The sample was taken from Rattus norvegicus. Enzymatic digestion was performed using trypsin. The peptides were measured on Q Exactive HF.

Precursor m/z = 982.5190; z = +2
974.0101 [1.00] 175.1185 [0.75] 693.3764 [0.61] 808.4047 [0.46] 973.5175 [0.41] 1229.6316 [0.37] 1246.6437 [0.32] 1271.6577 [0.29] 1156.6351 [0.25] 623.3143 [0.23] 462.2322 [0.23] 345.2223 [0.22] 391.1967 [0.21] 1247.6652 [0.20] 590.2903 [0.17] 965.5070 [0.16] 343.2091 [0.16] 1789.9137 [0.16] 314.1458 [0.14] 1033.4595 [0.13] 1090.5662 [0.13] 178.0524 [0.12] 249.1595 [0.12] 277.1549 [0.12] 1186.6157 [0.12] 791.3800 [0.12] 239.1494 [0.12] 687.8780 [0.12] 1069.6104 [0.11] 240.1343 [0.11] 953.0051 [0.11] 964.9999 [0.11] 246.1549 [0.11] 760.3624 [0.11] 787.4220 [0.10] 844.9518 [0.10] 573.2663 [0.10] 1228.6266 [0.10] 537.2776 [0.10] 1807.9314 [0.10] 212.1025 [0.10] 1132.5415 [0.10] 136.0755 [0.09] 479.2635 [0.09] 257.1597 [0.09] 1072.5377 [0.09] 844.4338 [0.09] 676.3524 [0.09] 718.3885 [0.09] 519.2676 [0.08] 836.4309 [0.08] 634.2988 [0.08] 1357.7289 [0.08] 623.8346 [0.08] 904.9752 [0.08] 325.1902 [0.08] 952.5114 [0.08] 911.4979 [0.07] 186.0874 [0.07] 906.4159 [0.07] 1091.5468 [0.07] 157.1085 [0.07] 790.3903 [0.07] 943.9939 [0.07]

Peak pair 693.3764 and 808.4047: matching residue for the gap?
Gap of 115.0283 observed, consistent with residue mass 115.0269 for aspartate (D).

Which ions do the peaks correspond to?
136.0755,Y immonium
157.1085,y1-H2O
175.1185,y1
186.0874,int NA
249.1595,a2
257.1597,int QK
277.1549,b2
314.1458,int NAQ
391.1967,b3
462.2322,b4
519.2676,int SQFR
573.2663,b5-NH3
590.2903,b5
623.8346,y10++
676.3524,y5-NH3
687.8780,y11++
693.3764,y5
718.3885,b6
787.4220,y13++
790.3903,y6-H2O
791.3800,y6-NH3
808.4047,y6
844.4338,y14++
911.4979,b8-NH3
973.5175,parent-H2O++
974.0101,parent-NH3++
1156.6351,b10
1228.6266,y10-H2O
1229.6316,y10-NH3
1246.6437,y10
1271.6577,b11
1357.7289,y11-NH3
1789.9137,b15

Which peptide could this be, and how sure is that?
{"YLNAQKPLLDDSQFRR": "99%"}